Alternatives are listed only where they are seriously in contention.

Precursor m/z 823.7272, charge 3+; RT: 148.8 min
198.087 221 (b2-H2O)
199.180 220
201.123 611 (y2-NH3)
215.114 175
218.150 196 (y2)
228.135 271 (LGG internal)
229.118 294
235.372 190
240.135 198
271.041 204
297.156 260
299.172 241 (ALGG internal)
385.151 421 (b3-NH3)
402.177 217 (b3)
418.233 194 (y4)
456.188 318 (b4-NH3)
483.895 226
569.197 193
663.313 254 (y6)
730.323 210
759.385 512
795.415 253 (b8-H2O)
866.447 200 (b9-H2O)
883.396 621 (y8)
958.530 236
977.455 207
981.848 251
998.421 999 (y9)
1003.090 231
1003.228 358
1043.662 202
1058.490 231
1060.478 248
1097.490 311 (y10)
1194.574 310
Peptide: QSWALGGIAASTQTVDGYMNEAAK
Conf.: 90%
Modified residues: none | Molecular formula: C106H165N29O37S | Mass error: -1.8 ppm | Explained intensity: 52% | Bond coverage: 7 of 23 | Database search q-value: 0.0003 | From protein: DUF4410 domain-containing protein (CT1283, Q8KCX4) | Taxon: Chlorobaculum tepidum | Order not shown by the fragments: Q1-W3, A4-T14, G17-Y18, M19-N20, E21-A22, A23-K24

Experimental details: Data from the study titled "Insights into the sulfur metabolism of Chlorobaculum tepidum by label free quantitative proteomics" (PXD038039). Sample from Chlorobaculum tepidum TLS. Experimental condition: material: whole cell lysate; time: 40 hours post incubation. The protease here was trypsin. Ions fragmented via HCD.